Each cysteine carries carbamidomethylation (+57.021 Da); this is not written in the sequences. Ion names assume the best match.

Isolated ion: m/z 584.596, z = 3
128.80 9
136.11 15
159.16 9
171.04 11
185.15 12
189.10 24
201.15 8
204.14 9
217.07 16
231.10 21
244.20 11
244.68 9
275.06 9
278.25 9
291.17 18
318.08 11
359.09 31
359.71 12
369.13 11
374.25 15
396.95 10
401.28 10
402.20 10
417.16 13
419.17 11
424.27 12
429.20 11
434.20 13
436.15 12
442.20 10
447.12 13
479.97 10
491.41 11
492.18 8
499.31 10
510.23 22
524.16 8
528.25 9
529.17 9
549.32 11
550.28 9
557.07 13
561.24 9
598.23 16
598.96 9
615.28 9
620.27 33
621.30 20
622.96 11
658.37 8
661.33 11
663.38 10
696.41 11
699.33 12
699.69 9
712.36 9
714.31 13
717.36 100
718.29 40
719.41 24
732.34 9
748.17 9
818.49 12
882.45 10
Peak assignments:
434.20: y3
549.32: y4
620.27: y5
717.36: y6
359.09: y6++
818.49: y7
217.07: b2
318.08: b3
447.12: b4
732.34: b7
424.27: b8++
417.16: y3-NH3
699.33: y6-H2O
429.20: b4-H2O
528.25: b5-H2O
615.28: b6-H2O
714.31: b7-H2O
189.10: a2
419.17: a4
718.29: y6 isotope
Best candidate: SETEVSVDSTPADCVR
Confidence in the match: confident, 99%
Modified residues: only the fixed ones
Chemical formula: C69H114N20O31S
Share of listed intensity explained: 44%
Protein match: 5'-nucleotidase (Tery_1774, Q114P0)
Neutral mass: 1750.766 Da

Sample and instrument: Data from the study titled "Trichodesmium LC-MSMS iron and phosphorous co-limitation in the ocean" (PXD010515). Organism: Trichodesmium erythraeum IMS101. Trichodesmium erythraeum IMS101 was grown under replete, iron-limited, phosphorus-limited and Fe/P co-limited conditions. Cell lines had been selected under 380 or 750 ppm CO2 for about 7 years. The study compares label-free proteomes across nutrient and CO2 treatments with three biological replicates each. Experimental condition: strain: IMS101. The enzyme used for digestion was trypsin. The mass spectrometer was Orbitrap Fusion. Expect fragment mass errors of up to 0.5 m/z.